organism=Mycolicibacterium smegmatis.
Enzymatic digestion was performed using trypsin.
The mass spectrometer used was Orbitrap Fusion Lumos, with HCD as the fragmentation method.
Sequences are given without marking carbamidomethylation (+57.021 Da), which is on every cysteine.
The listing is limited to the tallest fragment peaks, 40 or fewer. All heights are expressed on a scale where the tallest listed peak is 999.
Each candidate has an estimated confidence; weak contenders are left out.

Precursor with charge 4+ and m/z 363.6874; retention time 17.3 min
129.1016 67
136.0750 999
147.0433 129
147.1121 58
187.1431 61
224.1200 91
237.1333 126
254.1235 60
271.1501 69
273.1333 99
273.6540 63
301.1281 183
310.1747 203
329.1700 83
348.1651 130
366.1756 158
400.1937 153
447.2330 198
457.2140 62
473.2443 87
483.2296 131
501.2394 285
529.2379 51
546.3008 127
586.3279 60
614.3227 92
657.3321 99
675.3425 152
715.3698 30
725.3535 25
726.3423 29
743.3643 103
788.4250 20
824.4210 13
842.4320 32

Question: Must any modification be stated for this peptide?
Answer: No, there is none to report.

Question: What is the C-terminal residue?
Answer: That is lysine (K).

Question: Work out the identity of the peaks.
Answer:
147.11: y1
310.17: y2
447.23: y3
224.12: y3(2+)
546.30: y4
273.65: y4(2+)
675.34: y5
788.43: y6
129.10: y1-H2O
657.33: y5-H2O
329.17: y5-H2O(2+)
237.13: internal-VH
271.15: internal-NR
273.13: internal-HY-CO
301.13: internal-HY
348.17: internal-EVH-H2O
366.18: internal-EVH
400.19: internal-NRE
501.24: internal-NRET
529.24: internal-EVHY
136.08: imm. Y

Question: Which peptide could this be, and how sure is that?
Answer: YNRETLEVHYK
Est. probability: 99%

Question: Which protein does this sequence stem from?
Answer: UvrABC system protein A (uvrA, A0QYW4), residues 781 to 791.

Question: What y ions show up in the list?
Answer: y1, y2, y3, y4, y5 and y6.

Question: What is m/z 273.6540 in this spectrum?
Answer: At m/z 273.6540: y4(2+), corresponding to the last 4 residues (VHYK), charge 2+.